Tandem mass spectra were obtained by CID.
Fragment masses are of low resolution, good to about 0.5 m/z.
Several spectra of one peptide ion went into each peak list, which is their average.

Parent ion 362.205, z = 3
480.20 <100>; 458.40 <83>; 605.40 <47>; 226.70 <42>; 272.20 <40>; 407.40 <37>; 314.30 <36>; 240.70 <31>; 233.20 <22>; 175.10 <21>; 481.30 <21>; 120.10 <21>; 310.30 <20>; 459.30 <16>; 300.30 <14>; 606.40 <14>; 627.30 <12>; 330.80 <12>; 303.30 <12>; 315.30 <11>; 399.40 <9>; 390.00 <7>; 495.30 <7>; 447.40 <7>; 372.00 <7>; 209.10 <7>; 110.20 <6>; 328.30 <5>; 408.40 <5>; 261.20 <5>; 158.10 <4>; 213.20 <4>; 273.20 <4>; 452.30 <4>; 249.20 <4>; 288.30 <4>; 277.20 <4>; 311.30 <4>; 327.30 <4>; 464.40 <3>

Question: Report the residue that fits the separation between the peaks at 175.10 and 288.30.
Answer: The peaks are 113.20 apart, matching leucine or isoleucine (L/I) with residue mass 113.08.

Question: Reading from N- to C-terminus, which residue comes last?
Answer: R, arginine.

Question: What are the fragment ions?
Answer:
- y1 +R, 175.10
- y2 +L, 288.30
- y4 +IG, 458.40
- y5 +F, 605.40
- y5²⁺, 303.30
- y7²⁺ +AH, 407.40
- y8³⁺ +D, 310.30
- b2 +RD, 272.20
- b4 +AH, 480.20
- b4²⁺, 240.70
- b5 +F, 627.30
- b5²⁺, 314.30
- b7²⁺ +IG, 399.40
- y1-NH3, 158.10
- y3-H2O, 327.30
- y3-NH3, 328.30
- imm. H, 110.20
- imm. F, 120.10
- y4 iso1, 459.30
- b4 iso1, 481.30
- y5 iso1, 606.40

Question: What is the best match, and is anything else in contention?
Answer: RDAHFIGLR
Conf.: firm

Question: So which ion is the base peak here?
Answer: m/z 480.20, ion b4, the first 4 residues (RDAH), charge 1+.

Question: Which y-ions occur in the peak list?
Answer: y1, y2, y4, y5, y7 and y8.